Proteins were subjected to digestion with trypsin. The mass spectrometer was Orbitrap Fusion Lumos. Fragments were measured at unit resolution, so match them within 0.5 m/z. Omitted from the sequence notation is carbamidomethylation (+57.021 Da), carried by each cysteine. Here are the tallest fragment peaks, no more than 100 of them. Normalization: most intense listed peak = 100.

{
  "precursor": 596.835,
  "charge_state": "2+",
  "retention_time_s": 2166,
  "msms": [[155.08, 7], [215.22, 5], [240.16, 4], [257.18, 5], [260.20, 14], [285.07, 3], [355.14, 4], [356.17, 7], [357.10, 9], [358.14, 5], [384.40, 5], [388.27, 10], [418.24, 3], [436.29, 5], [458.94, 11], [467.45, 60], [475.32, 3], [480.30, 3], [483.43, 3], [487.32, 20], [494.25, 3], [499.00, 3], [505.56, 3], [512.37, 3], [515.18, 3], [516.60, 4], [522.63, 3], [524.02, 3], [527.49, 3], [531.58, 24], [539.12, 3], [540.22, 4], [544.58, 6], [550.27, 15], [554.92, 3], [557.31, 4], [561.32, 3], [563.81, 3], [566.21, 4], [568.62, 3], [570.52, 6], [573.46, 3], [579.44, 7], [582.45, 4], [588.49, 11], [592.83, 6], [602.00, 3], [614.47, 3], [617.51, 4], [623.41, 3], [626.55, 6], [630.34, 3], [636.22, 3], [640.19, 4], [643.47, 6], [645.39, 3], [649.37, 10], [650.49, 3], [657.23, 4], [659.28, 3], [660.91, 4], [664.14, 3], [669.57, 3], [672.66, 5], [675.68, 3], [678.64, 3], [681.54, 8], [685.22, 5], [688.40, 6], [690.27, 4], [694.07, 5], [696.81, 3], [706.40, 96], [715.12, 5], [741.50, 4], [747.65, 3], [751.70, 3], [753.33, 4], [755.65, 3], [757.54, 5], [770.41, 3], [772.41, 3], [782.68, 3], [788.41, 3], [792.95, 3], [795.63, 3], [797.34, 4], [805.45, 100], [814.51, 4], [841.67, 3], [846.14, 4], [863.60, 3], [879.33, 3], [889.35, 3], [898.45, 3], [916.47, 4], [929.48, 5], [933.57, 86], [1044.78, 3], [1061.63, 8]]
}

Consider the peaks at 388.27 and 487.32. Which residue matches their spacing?
The interval measures 99.05 and matches valine (V), residue mass 99.07.

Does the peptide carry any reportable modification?
The answer is no.

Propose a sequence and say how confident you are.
{"MKKVGVNGFGR": "99%"}

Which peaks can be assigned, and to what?
260.20 = b2 | 388.27 = b3 | 418.24 = y4-H2O | 436.29 = y4 | 467.45 = y9++ | 487.32 = b4 | 531.58 = y10++ | 550.27 = y5 | 643.47 = b6 | 649.37 = y6 | 650.49 = y6 13C | 706.40 = y7 | 757.54 = b7 | 788.41 = y8-NH3 | 805.45 = y8 | 814.51 = b8 | 933.57 = y9 | 1061.63 = y10

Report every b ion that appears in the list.
b2, b3, b4, b6, b7 and b8.

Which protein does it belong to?
Glyceraldehyde-3-phosphate dehydrogenase (GAPDH, A0A6J0UNX2), residues 1 to 11.

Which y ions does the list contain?
y4, y5, y6, y7, y8, y9 and y10.